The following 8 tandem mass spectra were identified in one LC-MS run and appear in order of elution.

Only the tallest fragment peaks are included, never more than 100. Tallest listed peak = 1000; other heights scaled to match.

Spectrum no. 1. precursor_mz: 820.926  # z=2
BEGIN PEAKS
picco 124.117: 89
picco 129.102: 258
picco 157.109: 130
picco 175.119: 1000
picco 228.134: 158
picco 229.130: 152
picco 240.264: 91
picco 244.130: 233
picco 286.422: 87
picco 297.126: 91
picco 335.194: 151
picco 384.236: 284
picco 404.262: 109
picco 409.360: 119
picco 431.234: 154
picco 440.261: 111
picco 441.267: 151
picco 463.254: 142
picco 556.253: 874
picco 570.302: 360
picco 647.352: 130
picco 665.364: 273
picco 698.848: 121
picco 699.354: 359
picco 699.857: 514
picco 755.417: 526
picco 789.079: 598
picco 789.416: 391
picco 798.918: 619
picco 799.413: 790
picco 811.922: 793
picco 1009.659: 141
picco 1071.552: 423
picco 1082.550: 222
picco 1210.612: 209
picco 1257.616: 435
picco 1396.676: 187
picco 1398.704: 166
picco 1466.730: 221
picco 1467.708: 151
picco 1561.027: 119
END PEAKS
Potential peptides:
#1 VQRGESQTPVQGQAR	confident, 99%
Matched intensity: 44%
Source protein: Bromodomain adjacent to zinc finger domain protein 2A (Baz2a, Q91YE5)
Stretches of unproven order: V1-Q2, G4-E5, S6-T8, P9-V10, G12-A14
Fragment assignments:
175.12,y1
811.92,precursor-H2O^2+
755.42,y7
1257.62,y12
1071.55,y10
570.30,b5
384.24,b3
1082.55,b10
1466.73,b14
1210.61,b11
1396.68,y13-NH3
228.13,b2
431.23,y4
229.13,y2-NH3
157.11,y1-H2O
698.85,y13-NH3^2+

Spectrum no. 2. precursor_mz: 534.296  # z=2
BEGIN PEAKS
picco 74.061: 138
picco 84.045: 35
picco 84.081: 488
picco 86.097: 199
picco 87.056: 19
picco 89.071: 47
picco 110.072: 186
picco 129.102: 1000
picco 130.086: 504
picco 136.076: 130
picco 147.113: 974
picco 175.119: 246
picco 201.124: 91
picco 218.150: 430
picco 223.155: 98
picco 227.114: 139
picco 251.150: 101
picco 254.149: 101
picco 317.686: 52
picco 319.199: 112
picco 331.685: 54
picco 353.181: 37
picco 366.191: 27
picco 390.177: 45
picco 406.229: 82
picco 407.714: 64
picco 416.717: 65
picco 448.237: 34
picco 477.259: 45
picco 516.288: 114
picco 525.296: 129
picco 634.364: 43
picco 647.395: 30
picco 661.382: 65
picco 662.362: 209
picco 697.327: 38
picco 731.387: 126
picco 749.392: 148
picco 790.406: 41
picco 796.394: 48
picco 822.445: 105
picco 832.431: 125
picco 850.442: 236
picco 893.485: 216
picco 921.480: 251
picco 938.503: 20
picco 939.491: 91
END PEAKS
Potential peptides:
#1 SRYIAASTAK	confident, 99%
Matched intensity: 81%
Source protein: tRNA (guanine(27)-N(2))-dimethyltransferase (Trmt1l, A2RSY6)
Stretches of unproven order: S1-Y3, I4-A6
Fragment assignments:
129.10,y1-H2O
147.11,y1
130.09,y1-NH3
84.08,Imm-K-NH3
218.15,y2
921.48,b9
850.44,b8
893.49,a9
662.36,b6
86.10,Imm-L/I
749.39,b7
227.11,b2-NH3
74.06,Imm-T
136.08,Imm-Y
525.30,precursor-H2O^2+
731.39,b7-H2O
832.43,b8-H2O
319.20,y3
822.45,a8
201.12,y2-NH3
406.23,y4
416.72,b8-H2O^2+
661.38,y7
331.69,b6^2+
390.18,b3-NH3
634.36,a6
366.19,b7-H2O^2+

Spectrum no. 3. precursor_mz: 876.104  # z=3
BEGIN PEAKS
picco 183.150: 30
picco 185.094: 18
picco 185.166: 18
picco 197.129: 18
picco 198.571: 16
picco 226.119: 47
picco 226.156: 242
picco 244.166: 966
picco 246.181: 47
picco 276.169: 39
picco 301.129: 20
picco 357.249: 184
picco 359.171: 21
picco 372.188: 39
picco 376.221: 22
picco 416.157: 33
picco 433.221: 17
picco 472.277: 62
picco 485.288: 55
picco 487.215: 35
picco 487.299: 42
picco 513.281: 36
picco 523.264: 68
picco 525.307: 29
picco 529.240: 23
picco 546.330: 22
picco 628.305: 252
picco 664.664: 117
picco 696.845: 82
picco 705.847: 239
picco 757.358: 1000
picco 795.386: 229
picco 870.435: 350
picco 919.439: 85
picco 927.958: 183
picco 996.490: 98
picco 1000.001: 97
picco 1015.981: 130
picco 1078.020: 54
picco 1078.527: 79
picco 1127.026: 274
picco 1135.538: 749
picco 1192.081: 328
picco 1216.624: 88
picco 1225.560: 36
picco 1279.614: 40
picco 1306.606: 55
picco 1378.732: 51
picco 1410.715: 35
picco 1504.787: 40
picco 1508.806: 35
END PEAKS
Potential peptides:
#1 QRVEDFNRHLDTLTEHYDIPK	fairly confident, 90%
Matched intensity: 81%
Source protein: Protein FAM32A (Fam32a, Q9CR80)
Stretches of unproven order: Q1-E4, F6-R8, H9-D11, T12-E15, P20-K21
Fragment assignments:
757.36,b6-H2O
244.17,y2
1135.54,b18^2+
870.44,precursor-NH3^3+
1192.08,b19^2+
1127.03,b18-NH3^2+
628.31,b5
226.16,y2-H2O
705.85,b11^2+
357.25,y3
927.96,b15^2+
996.49,b16^2+
1000.00,y16^2+
1216.62,y10
919.44,b15-NH3^2+
696.85,b11-H2O^2+
1078.53,b17^2+ 13C
523.26,b8^2+
472.28,y4
1078.02,b17^2+
513.28,b4
416.16,int HYD
529.24,int HYDI
301.13,int HY

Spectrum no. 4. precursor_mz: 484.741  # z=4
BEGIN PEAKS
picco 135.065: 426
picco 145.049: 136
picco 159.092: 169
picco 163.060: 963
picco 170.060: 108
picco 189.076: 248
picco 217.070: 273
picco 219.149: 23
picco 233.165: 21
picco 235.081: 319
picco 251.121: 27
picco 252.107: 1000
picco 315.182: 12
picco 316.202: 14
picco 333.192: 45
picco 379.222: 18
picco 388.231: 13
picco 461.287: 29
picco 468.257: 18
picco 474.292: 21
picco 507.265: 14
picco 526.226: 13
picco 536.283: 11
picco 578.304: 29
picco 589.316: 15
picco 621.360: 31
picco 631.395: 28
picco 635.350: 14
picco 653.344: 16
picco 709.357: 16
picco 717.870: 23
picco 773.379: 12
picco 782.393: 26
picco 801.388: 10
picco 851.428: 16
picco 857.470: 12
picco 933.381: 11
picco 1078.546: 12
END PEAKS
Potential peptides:
#1 WWEEERYPEGIKWK	fairly confident, 90%
Matched intensity: 9%
Source protein: DNA topoisomerase 1 (Top1, Q04750)
Stretches of unproven order: E5-E9, G10-I11, W13-K14
Fragment assignments:
159.09,Imm-W
333.19,y2
461.29,y3
631.40,y5
782.39,y12^2+
717.87,y11^2+
653.34,y10^2+
709.36,y11-NH3^2+
316.20,y5^2+
773.38,y12-H2O^2+
315.18,y2-H2O

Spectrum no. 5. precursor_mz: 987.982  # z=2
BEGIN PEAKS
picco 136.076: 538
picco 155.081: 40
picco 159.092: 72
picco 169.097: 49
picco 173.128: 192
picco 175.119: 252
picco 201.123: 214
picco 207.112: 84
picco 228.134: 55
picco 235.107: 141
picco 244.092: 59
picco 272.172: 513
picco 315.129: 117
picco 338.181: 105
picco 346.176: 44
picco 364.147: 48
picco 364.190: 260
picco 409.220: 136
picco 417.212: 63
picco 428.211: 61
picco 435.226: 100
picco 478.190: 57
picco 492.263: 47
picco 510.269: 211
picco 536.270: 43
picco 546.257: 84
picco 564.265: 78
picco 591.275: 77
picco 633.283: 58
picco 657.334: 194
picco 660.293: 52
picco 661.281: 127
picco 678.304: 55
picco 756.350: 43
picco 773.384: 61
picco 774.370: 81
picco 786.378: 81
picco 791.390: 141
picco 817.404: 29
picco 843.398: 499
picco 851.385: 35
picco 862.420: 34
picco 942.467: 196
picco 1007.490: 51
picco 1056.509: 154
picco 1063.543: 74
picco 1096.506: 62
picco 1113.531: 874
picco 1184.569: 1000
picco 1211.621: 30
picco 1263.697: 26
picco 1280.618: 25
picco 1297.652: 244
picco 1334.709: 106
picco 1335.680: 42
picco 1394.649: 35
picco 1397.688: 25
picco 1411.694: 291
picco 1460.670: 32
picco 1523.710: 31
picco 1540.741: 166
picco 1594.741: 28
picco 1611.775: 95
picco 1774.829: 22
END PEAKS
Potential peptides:
#1 SLYAENLAGNVGEFTAYR	confident, 99%
Matched intensity: 84%
Source protein: Leukocyte receptor cluster member 8 homolog (Leng8, Q8CBY3)
Stretches of unproven order: S1-L2
Fragment assignments:
1184.57,y11
1113.53,y10
136.08,Imm-Y
843.40,y7
1411.69,y13
364.19,b3
175.12,y1
1297.65,y12
201.12,b2
510.27,y4
942.47,y8
657.33,y5
173.13,a2
1540.74,y14
1056.51,y9
235.11,int YA
791.39,b7
409.22,y3
661.28,b6-NH3
315.13,int AEN
338.18,y2
435.23,b4
1611.78,y15
207.11,int YA-CO
546.26,b5-H2O
786.38,y6
774.37,b7-NH3
564.27,b5
417.21,b4-H2O
1096.51,y10-NH3
428.21,int AENL
773.38,b7-H2O
244.09,int EN
478.19,int YAEN
678.30,b6
228.13,int NL
660.29,b6-H2O
364.15,int YAE
346.18,b3-H2O
536.27,a5
1523.71,y14-NH3
1594.74,y15-NH3
1280.62,y12-NH3
1774.83,y16

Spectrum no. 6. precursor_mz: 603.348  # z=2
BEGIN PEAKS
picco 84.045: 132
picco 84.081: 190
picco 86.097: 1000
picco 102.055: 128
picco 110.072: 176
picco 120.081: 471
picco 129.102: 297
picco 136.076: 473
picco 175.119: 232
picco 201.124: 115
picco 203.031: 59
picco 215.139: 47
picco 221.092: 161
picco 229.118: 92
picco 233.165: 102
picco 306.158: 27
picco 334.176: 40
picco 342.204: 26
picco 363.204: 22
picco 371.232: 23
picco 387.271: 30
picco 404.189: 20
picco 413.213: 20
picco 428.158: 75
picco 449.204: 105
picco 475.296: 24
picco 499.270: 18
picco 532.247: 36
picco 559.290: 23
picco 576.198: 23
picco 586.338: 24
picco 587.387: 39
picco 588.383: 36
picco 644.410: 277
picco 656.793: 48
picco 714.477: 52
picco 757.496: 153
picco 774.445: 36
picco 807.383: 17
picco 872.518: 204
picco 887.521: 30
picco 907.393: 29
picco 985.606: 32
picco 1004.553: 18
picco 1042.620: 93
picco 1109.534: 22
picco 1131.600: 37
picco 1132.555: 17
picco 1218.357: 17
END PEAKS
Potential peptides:
#1 YGLDLGSLLVR	confident, 99%
Matched intensity: 58%
Source protein: Regulator of G-protein signaling 12 (Rgs12, Q8CGE9)
Stretches of unproven order: S7-L8, L9-V10
Fragment assignments:
86.10,Imm-L/I
136.08,Imm-Y
644.41,y6
175.12,y1
872.52,y8
221.09,b2
757.50,y7
201.12,int SL
449.20,b4
1042.62,y10
229.12,int LD
334.18,b3
587.39,y5
985.61,y9
387.27,y3
342.20,int LDL
371.23,int LGSL

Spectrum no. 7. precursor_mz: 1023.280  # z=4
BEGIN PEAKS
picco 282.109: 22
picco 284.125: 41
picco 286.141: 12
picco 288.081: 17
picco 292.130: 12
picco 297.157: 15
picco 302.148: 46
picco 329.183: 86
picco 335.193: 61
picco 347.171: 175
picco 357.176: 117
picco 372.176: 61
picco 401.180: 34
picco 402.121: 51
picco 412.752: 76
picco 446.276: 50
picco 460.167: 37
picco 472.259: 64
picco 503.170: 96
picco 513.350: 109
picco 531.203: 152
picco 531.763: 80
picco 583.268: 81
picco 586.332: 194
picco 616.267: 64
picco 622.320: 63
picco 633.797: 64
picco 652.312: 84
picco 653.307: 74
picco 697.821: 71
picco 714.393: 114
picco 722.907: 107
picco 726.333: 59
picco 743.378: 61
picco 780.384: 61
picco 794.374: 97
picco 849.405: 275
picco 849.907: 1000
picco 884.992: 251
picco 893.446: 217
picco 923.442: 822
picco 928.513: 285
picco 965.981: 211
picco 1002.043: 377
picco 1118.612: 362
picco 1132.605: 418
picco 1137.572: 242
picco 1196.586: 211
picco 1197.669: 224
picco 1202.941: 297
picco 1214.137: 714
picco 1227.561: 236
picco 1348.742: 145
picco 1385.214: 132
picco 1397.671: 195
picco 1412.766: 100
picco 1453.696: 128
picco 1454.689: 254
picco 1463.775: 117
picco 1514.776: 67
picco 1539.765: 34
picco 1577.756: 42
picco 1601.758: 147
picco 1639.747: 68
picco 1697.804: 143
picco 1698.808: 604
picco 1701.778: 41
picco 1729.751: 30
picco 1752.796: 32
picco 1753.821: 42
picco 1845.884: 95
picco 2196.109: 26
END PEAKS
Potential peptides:
#1 (+42.01)-SNLKPDVEHCTGAGTGSPLEEEVRTLFVSGLPVDIKPR	fairly confident, 90%
Matched intensity: 11%
Source protein: RNA-binding protein with multiple splicing 2 (Rbpms2, Q8VC52)
Stretches of unproven order: S1-L3, K4-H9, G12-A13, T15-S17, P18-L31, P32-D34, I35-R38
Fragment assignments:
1197.67,y21^2+
1348.74,y25^2+
357.18,b3
513.35,y4
1412.77,y27^2+
329.18,a3
583.27,b10^2+
531.76,b9^2+
412.75,y7^2+
697.82,b13^2+
1514.78,y29^2+
633.80,b11^2+
726.33,b14^2+

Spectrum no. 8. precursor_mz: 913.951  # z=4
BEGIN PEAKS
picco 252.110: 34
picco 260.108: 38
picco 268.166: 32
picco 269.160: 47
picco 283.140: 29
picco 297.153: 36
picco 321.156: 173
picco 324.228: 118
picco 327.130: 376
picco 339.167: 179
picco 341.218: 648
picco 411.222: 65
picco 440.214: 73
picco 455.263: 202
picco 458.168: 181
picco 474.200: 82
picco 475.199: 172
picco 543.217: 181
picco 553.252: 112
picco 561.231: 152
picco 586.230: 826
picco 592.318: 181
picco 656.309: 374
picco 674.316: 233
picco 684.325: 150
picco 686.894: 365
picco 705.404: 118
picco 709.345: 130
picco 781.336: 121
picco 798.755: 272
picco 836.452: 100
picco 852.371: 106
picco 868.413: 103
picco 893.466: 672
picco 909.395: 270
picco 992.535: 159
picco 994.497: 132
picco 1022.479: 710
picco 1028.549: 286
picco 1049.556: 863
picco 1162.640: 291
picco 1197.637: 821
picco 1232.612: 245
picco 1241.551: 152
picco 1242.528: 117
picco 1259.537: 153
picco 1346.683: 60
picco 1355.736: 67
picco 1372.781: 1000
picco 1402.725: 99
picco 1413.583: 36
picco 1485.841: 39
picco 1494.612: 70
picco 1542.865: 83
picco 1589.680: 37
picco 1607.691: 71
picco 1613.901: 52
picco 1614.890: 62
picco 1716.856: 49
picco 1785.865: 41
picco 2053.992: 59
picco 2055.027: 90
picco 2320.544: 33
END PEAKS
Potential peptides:
#1 DLMGGSLPNDMQPGPSPESEAGLPLLGVGMIHNPPK	confident, 99%
Matched intensity: 74%
Source protein: Sal-like protein 4 (Sall4, Q8BX22)
Stretches of unproven order: D1-G5, P8-Q12, P13-S16, P17-E20, P24-L25, P34-K36
Fragment assignments:
1372.78,y13
1049.56,y10
586.23,int PNDMQ
1197.64,y24^2+
893.47,y8
341.22,y3
327.13,int PND
656.31,b7-H2O
686.89,y13^2+
1162.64,y11
1028.55,y20^2+
798.76,y24^3+
674.32,b7
455.26,y4
458.17,int PNDM
543.22,b6-H2O
592.32,y5
339.17,int PGPS
992.54,y9
1259.54,b12
561.23,b6
705.40,y6
324.23,int LPL
1242.53,b12-NH3
836.45,y7
1542.87,y15
474.20,b5
440.21,int LPND
1355.74,y13-NH3
1614.89,y16 13C
1613.90,y16
1485.84,y14
260.11,int MQ
252.11,int HN
268.17,int GLP
283.14,int QPG

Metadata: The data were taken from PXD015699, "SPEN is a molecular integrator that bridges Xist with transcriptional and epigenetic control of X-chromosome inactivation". The sample comes from Mus musculus. The study asks how the Xist-binding protein SPEN mediates gene silencing during X-chromosome loss of activity in mouse embryos and embryonic stem cells. Proteomics after GFP-trap pull-down from nuclear extracts was used to identify protein partners of SPEN's SPOC domain. Conditions of this sample: material: nuclear extract; extract: GFP-trap immunoprecipitate. Proteolysis: trypsin. Peptides were fragmented with HCD and the spectra were recorded on Q Exactive HF-X.